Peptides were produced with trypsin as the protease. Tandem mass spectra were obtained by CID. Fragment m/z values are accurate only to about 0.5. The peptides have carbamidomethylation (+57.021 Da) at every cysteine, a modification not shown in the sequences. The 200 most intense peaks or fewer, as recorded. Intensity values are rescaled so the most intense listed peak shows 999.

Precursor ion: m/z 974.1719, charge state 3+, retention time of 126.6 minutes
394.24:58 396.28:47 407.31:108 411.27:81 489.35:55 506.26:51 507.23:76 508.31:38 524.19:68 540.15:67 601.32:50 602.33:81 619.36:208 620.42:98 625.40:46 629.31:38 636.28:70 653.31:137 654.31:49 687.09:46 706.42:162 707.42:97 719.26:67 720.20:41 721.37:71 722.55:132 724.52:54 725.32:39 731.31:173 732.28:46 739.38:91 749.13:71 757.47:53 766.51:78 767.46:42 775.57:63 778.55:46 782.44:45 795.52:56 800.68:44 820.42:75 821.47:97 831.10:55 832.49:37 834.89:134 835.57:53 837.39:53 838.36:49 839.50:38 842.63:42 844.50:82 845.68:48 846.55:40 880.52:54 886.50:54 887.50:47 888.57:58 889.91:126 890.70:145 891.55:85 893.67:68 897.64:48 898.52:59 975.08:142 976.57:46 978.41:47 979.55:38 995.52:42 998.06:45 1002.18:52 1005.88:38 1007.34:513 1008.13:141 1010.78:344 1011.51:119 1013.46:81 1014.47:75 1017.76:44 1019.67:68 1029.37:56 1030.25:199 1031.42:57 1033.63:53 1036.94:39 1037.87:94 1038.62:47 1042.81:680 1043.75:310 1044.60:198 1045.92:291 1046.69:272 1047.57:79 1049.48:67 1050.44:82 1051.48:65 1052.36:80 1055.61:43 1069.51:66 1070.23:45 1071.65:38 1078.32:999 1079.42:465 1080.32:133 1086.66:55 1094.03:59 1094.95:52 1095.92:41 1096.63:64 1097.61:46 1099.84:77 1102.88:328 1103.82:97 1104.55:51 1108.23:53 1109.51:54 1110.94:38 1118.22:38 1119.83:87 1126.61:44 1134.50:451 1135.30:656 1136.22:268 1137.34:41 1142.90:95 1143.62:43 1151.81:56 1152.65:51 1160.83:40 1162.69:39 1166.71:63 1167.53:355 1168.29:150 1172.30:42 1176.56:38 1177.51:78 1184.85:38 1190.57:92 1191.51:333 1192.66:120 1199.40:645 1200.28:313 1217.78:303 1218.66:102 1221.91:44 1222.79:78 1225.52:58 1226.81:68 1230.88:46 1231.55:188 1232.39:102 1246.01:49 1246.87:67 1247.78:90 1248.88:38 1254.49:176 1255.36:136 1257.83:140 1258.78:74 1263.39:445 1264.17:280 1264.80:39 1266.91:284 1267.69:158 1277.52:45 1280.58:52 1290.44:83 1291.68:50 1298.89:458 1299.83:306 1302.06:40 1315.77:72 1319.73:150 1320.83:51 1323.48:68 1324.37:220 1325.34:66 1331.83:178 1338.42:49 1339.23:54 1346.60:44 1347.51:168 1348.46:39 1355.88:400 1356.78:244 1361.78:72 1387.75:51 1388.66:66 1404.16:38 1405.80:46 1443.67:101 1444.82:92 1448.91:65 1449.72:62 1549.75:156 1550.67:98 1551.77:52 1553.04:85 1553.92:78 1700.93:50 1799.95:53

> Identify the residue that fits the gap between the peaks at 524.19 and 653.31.
With a residue mass of 129.04, glutamate (E) matches the gap of 129.12.

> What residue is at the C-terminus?
It is lysine (K).

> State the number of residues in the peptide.
Length: 26 residues.

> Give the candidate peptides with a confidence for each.
LPNAQELAAFSTQLRNEM[Oxidation]ALSPDFIK (confidence 99%)

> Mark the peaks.
407.31 y3, 619.36 y5, 706.42 y6, 1166.71 y10, 1280.58 y11, 1549.75 y13, 889.91 y15++, 1007.34 y17++, 1042.81 y18++, 1078.32 y19++, 1134.50 y20++, 1199.40 y21++, 1263.39 y22++, 1298.89 y23++, 1355.88 y24++, 396.28 b4, 524.19 b5, 653.31 b6, 837.39 b8, 1055.61 b10, 1257.83 b23++, 602.33 y5-NH3, 620.42 y5 isotope, 654.31 b6 isotope, 707.42 y6 isotope, 1550.67 y13 isotope

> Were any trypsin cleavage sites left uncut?
1: after R15.

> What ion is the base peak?
Identity of m/z 1078.32: y19++ - the last 19 residues (AAFSTQLRNEMALSPDFIK), charge 2+.

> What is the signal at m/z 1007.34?
The annotation at m/z 1007.34 is y17++, which stands for the last 17 residues (FSTQLRNEMALSPDFIK), charge 2+.